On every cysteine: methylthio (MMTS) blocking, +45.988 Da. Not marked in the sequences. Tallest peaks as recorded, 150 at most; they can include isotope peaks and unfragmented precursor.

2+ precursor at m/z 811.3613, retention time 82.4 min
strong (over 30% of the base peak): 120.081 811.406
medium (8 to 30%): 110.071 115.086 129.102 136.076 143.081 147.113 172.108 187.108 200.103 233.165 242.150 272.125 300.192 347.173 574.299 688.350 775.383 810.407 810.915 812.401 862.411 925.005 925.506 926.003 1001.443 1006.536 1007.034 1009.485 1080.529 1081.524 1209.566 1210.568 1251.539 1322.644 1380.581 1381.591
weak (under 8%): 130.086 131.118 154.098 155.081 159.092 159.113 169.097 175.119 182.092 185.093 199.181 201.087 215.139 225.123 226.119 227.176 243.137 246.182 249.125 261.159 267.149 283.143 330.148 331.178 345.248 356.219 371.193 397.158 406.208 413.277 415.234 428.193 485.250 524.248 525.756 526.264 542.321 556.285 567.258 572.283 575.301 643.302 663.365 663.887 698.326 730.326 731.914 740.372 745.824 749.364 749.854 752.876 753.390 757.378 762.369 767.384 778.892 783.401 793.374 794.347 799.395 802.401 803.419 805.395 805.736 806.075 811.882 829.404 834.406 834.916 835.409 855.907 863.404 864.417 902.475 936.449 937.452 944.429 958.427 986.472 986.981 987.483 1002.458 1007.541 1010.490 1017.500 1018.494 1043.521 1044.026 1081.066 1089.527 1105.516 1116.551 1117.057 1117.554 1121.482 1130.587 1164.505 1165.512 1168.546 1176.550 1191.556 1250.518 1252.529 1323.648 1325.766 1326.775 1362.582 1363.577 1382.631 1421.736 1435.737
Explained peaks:
mz,ion
147.113,y1 +K
397.158,y3 +CT
567.258,y5 +GI
730.326,y6 +Y
944.429,y8 +DV
1001.443,y9 +G
1164.505,y10 +Y
1251.539,y11 +S
1380.581,y12 +E
242.150,b2 +IQ
371.193,b3 +E
129.102,y1-H2O
130.086,y1-NH3
1362.582,y12-H2O
745.824,y13-H2O++
225.123,b2-NH3
136.076,Y immonium
1165.512,y10 13C
1381.591,y12 13C
Sequences that fit: {"IQESYGDVYGICTK": "90%"}
Mass error: -5.1 ppm | Bond coverage: 9 of 13 | Source protein: Plasma membrane calcium-transporting ATPase 1 (Atp2b1, P11505) | Location: 49-62 | Species: Rattus norvegicus | Precursor neutral mass: 1620.708 Da | Order not fixed by the main ion series: I1-Q2, D7-V8, G10-I11, C12-T13

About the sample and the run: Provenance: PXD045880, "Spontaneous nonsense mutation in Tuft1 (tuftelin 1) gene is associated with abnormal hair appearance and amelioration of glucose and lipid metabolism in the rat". The sample is from Rattus norvegicus. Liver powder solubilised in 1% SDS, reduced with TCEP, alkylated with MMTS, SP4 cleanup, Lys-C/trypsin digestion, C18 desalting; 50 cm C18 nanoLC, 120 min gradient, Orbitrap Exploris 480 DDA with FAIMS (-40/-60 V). Recorded for this sample: strain: BXH6 recombinant inbred; material: liver; genotype: Tuft1 nonsense mutant. The peptides result from digestion with trypsin. MS instrument: Orbitrap Exploris 480 | fragmentation: HCD.